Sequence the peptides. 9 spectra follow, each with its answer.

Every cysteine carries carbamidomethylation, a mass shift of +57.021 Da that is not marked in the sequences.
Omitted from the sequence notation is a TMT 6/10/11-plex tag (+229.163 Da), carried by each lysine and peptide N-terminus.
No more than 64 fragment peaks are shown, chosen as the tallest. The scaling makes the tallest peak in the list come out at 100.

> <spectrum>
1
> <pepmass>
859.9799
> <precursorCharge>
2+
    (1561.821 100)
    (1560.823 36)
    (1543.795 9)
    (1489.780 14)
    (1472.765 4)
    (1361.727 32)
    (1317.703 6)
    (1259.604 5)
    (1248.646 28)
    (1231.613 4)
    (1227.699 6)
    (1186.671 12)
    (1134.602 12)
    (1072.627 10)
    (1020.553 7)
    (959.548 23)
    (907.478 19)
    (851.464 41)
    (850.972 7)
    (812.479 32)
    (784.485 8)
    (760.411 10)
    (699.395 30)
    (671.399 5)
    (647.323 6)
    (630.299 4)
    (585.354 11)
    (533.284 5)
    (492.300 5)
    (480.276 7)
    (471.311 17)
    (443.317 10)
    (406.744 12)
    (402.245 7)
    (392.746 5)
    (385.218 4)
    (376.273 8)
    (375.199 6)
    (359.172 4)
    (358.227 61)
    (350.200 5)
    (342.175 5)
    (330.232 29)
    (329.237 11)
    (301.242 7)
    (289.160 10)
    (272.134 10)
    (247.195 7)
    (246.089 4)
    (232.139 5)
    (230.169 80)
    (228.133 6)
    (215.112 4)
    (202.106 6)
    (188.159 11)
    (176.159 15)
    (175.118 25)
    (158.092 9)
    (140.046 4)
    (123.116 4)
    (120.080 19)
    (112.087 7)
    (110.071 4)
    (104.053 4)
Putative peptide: QINNIFLNMLGGR
Posterior probability: 99%
Precursor mass error: -2.8 ppm; Precursor neutral mass: 1717.945 Da
Peak labels:
Imm-M	104.053
Imm-R-17	112.087
Imm-F	120.080
y1-17	158.092
y1	175.118
y2-17	215.112
int(IN)	228.133
cleaved tag	230.169
y2	232.139
int(NM)	246.089
y3-17	272.134
y3	289.160
a1	330.232
int(INN)	342.175
b1	358.227
int(LNM)	359.172
int(NIF)	375.199
y4-17	385.218
y4	402.245
a2	443.317
b2	471.311
y5	533.284
b3	585.354
y6-17	630.299
y6	647.323
a4	671.399
b4	699.395
y7	760.411
a5	784.485
b5	812.479
precursor-18^2+	850.972
precursor-17^2+	851.464
y8	907.478
b6	959.548
y9	1020.553
b7	1072.627
y10	1134.602
b8	1186.671
y11-17	1231.613
y11	1248.646
b9	1317.703
y12	1361.727

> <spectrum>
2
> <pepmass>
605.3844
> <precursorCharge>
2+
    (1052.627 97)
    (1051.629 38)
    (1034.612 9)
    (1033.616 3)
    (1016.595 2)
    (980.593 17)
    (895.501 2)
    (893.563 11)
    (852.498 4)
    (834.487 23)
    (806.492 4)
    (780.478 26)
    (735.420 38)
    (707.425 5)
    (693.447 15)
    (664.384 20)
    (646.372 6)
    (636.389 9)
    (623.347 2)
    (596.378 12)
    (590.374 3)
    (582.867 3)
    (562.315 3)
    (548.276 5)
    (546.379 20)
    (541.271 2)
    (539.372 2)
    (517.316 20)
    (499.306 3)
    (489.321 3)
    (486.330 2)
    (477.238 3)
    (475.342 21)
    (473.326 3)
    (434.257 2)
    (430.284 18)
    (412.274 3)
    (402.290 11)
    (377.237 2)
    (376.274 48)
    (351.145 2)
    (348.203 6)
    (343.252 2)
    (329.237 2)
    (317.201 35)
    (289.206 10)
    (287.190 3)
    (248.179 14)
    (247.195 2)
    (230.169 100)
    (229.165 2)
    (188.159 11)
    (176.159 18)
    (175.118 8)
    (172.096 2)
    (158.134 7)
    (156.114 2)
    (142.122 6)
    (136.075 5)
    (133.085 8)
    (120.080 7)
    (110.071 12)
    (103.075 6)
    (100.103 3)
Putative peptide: SLSFAVK
Posterior probability: 99%
Precursor mass error: +0.7 ppm; Precursor neutral mass: 1208.754 Da
Peak labels:
Imm-F	120.080
cleaved tag	230.169
a1	289.206
b1	317.201
y1	376.274
a2	402.290
b2-18	412.274
b2	430.284
y2	475.342
a3	489.321
b3-18	499.306
b3	517.316
y3	546.379
precursor-18^2+	596.378
a4	636.389
b4-18	646.372
b4	664.384
y4	693.447
a5	707.425
b5	735.420
y5	780.478
a6	806.492
b6	834.487
y6	893.563

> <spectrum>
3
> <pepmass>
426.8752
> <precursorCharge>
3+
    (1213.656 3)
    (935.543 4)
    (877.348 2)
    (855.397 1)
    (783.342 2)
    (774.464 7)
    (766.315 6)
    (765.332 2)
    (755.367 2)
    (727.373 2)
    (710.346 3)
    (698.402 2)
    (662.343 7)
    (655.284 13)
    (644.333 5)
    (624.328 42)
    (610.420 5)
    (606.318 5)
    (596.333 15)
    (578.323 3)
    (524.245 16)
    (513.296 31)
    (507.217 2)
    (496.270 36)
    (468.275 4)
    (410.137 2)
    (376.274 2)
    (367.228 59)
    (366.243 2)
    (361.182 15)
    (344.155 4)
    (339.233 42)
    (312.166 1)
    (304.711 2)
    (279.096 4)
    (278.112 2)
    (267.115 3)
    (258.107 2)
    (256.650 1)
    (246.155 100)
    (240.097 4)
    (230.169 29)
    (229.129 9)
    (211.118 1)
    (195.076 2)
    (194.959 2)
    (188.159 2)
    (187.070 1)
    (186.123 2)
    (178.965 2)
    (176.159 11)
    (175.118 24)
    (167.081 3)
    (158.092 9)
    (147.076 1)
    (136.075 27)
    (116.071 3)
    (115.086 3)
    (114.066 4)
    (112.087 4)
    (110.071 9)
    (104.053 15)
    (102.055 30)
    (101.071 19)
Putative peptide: HEQMYDAR
Posterior probability: 99%
Precursor mass error: +0.9 ppm; Precursor neutral mass: 1277.604 Da
Peak labels:
Imm-Q	101.071
Imm-E	102.055
Imm-M	104.053
Imm-H	110.071
Imm-R-17	112.087
Imm-Y	136.075
y1-17	158.092
y1	175.118
int(DA)	187.070
y2-17	229.129
cleaved tag	230.169
int(EQ-18)	240.097
y2	246.155
int(EQ)	258.107
int(YD)	279.096
a1	339.233
y3-17	344.155
y3	361.182
b1	367.228
int(MYD)	410.137
a2	468.275
b2	496.270
y4-17	507.217
y4	524.245
a3	596.333
b3-18	606.318
b3	624.328
y5	655.284
a4	727.373
b4	755.367
y6-18	765.332
y6-17	766.315
y6	783.342

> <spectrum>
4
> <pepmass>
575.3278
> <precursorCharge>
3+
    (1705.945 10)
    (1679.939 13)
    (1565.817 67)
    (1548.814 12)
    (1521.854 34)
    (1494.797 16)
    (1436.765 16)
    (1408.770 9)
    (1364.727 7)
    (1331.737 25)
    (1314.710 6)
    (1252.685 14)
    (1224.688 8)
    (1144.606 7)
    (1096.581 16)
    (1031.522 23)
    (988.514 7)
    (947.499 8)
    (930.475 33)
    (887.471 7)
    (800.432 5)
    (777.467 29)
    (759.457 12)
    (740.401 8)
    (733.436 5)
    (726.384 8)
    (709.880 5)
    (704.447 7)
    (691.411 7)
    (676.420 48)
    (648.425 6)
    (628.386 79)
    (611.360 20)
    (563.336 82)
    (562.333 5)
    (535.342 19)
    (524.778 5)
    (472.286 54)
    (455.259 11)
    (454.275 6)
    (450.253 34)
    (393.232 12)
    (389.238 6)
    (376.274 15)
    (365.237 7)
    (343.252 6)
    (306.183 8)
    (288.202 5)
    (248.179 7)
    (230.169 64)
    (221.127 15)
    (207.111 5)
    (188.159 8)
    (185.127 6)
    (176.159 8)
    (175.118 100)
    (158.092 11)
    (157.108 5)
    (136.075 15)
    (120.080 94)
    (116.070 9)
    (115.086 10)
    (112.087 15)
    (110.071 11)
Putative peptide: YGLLTFGDRPSIR
Posterior probability: 99%
Precursor mass error: -0.2 ppm; Precursor neutral mass: 1722.962 Da
Peak labels:
Imm-R-17	112.087
Imm-F	120.080
Imm-Y	136.075
y1-18	157.108
y1-17	158.092
y1	175.118
cleaved tag	230.169
y2	288.202
y5-17^2+	306.183
a1	365.237
b1	393.232
b2	450.253
y4-18	454.275
y4-17	455.259
y4	472.286
y9^2+	524.778
a3	535.342
b3	563.336
y5-17	611.360
y5	628.386
a4	648.425
b4	676.420
b11-18^2+	709.880
y6-17	726.384
b5-18	759.457
b5	777.467
y7	800.432
y8-17	930.475
y8	947.499
y9-17	1031.522
b8	1096.581
y10-17	1144.606
a9	1224.688
b9	1252.685
y12-17	1314.710
y12	1331.737
a11	1408.770
b11	1436.765

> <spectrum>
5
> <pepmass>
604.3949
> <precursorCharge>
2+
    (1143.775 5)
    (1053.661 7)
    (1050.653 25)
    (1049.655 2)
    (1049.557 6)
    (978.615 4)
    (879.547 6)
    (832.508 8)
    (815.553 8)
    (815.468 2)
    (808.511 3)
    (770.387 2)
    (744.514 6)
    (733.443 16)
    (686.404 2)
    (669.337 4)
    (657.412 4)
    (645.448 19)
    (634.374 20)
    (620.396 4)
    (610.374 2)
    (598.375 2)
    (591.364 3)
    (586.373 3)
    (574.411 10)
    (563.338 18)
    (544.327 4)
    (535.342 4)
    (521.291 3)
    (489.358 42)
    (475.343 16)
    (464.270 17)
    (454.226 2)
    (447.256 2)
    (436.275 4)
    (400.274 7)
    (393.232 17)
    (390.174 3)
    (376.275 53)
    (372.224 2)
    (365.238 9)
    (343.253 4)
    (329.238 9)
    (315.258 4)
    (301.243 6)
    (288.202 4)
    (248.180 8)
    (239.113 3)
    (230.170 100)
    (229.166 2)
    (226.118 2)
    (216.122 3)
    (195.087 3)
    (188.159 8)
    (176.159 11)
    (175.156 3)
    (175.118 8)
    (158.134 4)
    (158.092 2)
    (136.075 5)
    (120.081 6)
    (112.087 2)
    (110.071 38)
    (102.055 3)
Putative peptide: VAYAVVK
Posterior probability: 99%
Precursor mass error: +0.9 ppm; Precursor neutral mass: 1206.775 Da
Peak labels:
Imm-Y	136.075
cleaved tag	230.170
a1	301.243
b1	329.238
y1	376.275
b2	400.274
y2	475.343
a3	535.342
b3	563.338
y3	574.411
b4	634.374
y4	645.448
b5	733.443
y5	808.511
b6	832.508
y6	879.547

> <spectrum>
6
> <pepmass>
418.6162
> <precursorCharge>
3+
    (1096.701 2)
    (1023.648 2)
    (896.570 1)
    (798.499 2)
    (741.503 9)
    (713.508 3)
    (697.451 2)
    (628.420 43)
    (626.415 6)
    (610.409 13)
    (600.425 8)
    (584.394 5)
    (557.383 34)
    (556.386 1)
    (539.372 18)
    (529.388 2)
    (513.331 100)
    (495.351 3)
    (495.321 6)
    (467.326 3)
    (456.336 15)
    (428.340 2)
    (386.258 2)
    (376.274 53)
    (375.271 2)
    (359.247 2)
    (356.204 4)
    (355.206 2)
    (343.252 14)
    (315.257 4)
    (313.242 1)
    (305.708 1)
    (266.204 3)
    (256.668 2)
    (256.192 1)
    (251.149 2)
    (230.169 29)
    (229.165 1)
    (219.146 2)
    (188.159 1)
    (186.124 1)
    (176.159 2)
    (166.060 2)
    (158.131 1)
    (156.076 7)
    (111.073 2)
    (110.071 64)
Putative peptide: LLTAIHK
Posterior probability: 99%
Precursor mass error: -0.4 ppm; Precursor neutral mass: 1252.827 Da
Peak labels:
Imm-H	110.071
Imm-H 13C	111.073
cleaved tag	230.169
int(IH)	251.149
a1	315.257
b1	343.252
y1-17	359.247
y1	376.274
a2	428.340
b2	456.336
y2-18	495.321
y2	513.331
a3	529.388
b3-18	539.372
b3	557.383
a4	600.425
b4-18	610.409
y3	626.415
b4	628.420
y4	697.451
a5	713.508
b5	741.503
y5	798.499

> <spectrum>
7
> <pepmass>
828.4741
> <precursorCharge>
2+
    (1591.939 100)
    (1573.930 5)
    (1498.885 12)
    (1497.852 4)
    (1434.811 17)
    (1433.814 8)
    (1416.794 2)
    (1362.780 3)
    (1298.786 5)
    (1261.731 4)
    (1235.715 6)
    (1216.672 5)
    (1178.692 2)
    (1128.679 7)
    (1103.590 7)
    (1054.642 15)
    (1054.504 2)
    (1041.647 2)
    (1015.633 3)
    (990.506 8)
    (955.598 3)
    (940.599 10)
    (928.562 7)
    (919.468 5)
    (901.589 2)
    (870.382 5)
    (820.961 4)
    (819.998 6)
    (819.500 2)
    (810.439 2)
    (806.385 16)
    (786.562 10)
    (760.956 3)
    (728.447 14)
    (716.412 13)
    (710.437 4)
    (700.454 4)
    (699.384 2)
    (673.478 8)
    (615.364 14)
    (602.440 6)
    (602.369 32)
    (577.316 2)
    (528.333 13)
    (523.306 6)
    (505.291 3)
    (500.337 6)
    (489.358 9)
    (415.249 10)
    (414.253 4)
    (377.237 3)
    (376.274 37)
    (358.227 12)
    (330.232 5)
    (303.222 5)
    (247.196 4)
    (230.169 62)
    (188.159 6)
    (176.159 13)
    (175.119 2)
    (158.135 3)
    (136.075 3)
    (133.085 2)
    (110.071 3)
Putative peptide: TM[Oxidation]YNDIALLK
Posterior probability: 98%
Precursor mass error: -2.0 ppm; Precursor neutral mass: 1654.934 Da
Peak labels:
Imm-Y	136.075
cleaved tag	230.169
a1	303.222
y1	376.274
b2-64	414.253
y2	489.358
b3-64	577.316
y3	602.440
y4	673.478
y5	786.562
b5-64	806.385
b5	870.382
y6	901.589
b6-64	919.468
b7-64	990.506
y7	1015.633
b7	1054.504
b8-64	1103.590
y8	1178.692
b9-64	1216.672
y9-64	1261.731

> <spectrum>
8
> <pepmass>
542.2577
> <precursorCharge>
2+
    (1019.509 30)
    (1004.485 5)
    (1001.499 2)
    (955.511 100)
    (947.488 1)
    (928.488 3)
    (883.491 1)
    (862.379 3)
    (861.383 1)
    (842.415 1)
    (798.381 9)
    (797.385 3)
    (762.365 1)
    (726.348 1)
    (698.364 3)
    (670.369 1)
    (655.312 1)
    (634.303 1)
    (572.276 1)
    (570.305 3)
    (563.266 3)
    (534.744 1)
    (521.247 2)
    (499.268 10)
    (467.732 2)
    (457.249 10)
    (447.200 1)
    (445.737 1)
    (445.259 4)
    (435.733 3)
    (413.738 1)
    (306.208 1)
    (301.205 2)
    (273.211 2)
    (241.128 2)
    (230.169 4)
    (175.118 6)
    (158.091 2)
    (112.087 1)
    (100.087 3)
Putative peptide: AM[Oxidation]DAQM[Oxidation]R
Posterior probability: 90%
Precursor mass error: -4.0 ppm; Precursor neutral mass: 1082.501 Da
Peak labels:
Imm-R-17	112.087
y1-17	158.091
y1	175.118
cleaved tag	230.169
a1	273.211
b1	301.205
y4-64	457.249
b3-64	499.268
y4	521.247
b3	563.266
b4-64	570.305
y5-64	572.276
b4	634.303
b5-64	698.364
b5	762.365

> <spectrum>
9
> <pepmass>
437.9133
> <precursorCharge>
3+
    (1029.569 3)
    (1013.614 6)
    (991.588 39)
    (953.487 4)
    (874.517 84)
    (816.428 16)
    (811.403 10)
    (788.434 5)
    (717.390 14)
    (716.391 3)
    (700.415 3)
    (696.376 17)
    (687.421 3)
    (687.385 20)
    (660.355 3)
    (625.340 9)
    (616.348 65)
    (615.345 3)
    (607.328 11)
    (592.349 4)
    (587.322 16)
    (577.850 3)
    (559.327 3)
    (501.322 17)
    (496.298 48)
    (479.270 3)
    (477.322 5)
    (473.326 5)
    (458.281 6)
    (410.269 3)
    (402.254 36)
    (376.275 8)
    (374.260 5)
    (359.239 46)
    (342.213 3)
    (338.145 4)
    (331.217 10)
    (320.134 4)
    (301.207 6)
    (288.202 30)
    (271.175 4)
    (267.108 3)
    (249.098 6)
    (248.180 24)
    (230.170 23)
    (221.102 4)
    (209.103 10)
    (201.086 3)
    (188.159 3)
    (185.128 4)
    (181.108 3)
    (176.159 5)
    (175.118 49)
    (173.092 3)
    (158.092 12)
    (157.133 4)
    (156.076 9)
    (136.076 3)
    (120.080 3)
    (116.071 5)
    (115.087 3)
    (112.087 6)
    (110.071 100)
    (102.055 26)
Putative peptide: TAVDAEHALR
Posterior probability: 99%
Precursor mass error: +2.7 ppm; Precursor neutral mass: 1310.718 Da
Peak labels:
Imm-E	102.055
Imm-H	110.071
Imm-R-17	112.087
int(AL-28)	157.133
y1-17	158.092
int(AE-28)	173.092
y1	175.118
int(HA-28)	181.108
int(AL)	185.128
int(AE)	201.086
int(HA)	209.103
cleaved tag	230.170
int(EH-18)	249.098
int(EH)	267.108
y2-17	271.175
y2	288.202
int(AEH-18)	320.134
b1	331.217
int(AEH)	338.145
y3-17	342.213
y3	359.239
a2	374.260
b2	402.254
a3	473.326
y4-17	479.270
y4	496.298
b3	501.322
y5-18	607.328
b4	616.348
y5	625.340
b5	687.385
y6	696.376
a6	788.434
y7	811.403
b6	816.428
b7	953.487

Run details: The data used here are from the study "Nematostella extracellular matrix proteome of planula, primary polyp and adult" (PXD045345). The biological source of the sample is Nematostella vectensis. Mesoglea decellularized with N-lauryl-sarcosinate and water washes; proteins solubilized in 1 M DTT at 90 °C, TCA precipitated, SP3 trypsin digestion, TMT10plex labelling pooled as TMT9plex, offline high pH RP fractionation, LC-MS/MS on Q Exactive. The protease used was trypsin. Spectrometer: Q Exactive.